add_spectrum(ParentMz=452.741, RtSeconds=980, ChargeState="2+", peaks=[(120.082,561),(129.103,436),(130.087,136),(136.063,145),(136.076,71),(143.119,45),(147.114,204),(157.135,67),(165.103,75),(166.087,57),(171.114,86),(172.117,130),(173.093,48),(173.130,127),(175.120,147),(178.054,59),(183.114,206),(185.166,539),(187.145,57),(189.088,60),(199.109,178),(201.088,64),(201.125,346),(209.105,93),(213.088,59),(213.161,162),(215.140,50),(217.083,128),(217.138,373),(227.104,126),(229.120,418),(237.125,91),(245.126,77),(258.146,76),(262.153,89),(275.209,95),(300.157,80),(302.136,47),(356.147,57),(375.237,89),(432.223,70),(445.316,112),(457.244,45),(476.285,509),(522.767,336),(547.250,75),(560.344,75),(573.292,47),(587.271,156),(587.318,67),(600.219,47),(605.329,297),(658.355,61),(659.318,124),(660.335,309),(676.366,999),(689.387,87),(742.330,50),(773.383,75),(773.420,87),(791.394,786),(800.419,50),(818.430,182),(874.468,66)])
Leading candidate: LDAETISR [0.99]
Modifications: none
Chemical formula: C37H65N11O15
Monoisotopic mass: 903.4662 Da
Share of listed intensity explained: 38%
Cleavages seen: 7 of 7
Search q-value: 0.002
From protein: RNA polymerase alpha subunit C-terminal domain-containing protein (KsCSTR_05280, Q1Q053)
Taxon: Kuenenia stuttgartiensis
Identified fragments:
175.120  y1
201.125  a2
229.120  b2
245.126  y2-NH3
262.153  y2
300.157  b3
302.136  int(AET)
375.237  y3
476.285  y4
587.318  y5-H2O
605.329  y5
658.355  y6-H2O
676.366  y6
773.383  y7-H2O
791.394  y7

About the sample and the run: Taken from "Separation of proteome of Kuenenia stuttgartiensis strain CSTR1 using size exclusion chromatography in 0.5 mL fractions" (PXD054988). This one is from Candidatus Kuenenia stuttgartensis. Sample details: run type: fraction series; strain: CSTR1; material: cell extract; extract: size exclusion fraction F3 (0.5 mL); fraction: F3. Cleaved with trypsin. MS/MS on Orbitrap Fusion, fragmentation by HCD.